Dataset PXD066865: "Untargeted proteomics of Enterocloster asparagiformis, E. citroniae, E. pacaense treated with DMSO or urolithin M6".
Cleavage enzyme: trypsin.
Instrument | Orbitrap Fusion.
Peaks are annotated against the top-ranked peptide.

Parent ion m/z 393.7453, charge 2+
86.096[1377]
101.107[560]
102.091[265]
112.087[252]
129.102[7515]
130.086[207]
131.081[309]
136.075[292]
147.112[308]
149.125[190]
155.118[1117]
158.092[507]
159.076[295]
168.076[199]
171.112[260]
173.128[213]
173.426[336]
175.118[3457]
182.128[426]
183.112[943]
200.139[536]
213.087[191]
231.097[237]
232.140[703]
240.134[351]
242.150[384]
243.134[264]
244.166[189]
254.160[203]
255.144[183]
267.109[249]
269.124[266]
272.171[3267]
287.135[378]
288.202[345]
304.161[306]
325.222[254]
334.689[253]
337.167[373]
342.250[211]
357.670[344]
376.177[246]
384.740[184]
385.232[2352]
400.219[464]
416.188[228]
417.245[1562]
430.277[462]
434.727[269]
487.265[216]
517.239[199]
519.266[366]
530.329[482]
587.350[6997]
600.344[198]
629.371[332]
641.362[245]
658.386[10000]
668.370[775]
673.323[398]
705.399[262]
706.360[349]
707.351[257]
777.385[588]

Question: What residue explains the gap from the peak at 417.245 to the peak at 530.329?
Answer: Gap: 113.084 | Match: leucine or isoleucine (L/I) | Residue mass: 113.084

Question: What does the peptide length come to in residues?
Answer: 7 residues.

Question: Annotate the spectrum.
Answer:
175.118 → y1
304.161 → y2
417.245 → y3
530.329 → y4
587.350 → y5
658.386 → y6
200.139 → b2
158.092 → y1-NH3
287.135 → y2-NH3
400.219 → y3-NH3
641.362 → y6-NH3
182.128 → b2-H2O
183.112 → b2-NH3
240.134 → b3-NH3
101.107 → a1
384.740 → prec-H2O++
385.232 → prec-NH3++
171.112 → GI internal
242.150 → AGI internal
243.134 → LE internal
86.096 → imm(L/I)
112.087 → imm(R-NH3)

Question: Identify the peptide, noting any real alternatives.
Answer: KAGILER
How sure: 99%

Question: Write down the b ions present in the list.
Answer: b2.

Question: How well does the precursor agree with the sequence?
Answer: Expected m/z 393.7452; deviation +0.1 ppm.

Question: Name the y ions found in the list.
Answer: y1, y2, y3, y4, y5 and y6.

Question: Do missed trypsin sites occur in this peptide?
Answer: Number missed: 1, directly after K1.